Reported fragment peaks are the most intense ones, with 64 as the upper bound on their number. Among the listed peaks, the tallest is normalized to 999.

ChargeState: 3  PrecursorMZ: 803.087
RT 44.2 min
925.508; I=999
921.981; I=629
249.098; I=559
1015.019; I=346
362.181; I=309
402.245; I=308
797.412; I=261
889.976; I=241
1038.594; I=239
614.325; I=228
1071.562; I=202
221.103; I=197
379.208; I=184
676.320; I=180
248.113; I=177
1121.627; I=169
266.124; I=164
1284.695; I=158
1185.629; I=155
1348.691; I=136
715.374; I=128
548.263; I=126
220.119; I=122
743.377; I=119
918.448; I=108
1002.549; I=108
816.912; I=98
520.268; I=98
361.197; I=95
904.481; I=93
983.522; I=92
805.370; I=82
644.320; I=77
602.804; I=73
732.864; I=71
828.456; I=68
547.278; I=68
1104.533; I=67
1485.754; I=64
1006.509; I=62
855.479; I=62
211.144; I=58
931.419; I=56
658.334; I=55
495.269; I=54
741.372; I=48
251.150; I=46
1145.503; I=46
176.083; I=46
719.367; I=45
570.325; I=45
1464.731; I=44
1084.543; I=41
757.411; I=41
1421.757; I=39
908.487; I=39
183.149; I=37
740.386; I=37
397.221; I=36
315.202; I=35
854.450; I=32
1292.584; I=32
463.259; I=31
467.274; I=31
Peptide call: QHLWPLFHYM(ox)LPLTPDLGGR (near certain, 99%)
Mods: oxidation on M10; Chemical formula: C114H167N29O27S; Theoretical neutral mass: 2406.2307 Da; Explained intensity: 84%; Bond coverage: 13 of 19; From protein: Alpha,alpha-trehalose-phosphate synthase [UDP-forming] 5 (TPS5, O23617); Organism: Arabidopsis thaliana; Order taken from the database: Q1-H2, P5-L6, P15-D16, L17-R20
Peak identities:
925.508	y9
921.981	y16(2+)
249.098	b2-NH3
1015.019	y17(2+)
362.181	b3-NH3
402.245	y4
797.412	precursor-NH3(3+)
889.976	y16-CH4SO(2+)
1038.594	y10
614.325	y6
1071.562	y18(2+)
379.208	b3
676.320	b10-H2O(2+)
248.113	b2-H2O
1121.627	y11-CH4SO
266.124	b2
1284.695	y12-CH4SO
1185.629	y11
1348.691	y12
715.374	y7
548.263	b4-NH3
743.377	y13(2+)
816.912	y14(2+)
361.197	b3-H2O
904.481	b7-H2O
805.370	int PLFHYM(ox)
602.804	b9-H2O(2+)
732.864	b11-H2O(2+)
828.456	y8
547.278	b4-H2O
1485.754	y13
1006.509	y17-NH3(2+)
211.144	int PL
658.334	int PLFHY
495.269	int PLFH
251.150	int HL
1464.731	b11-H2O
757.411	b6-H2O
1421.757	y13-CH4SO
908.487	y9-NH3
183.149	int PL-CO
397.221	int LWP
463.259	y9(2+)

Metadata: Biological source: Arabidopsis thaliana. The digestion used trypsin.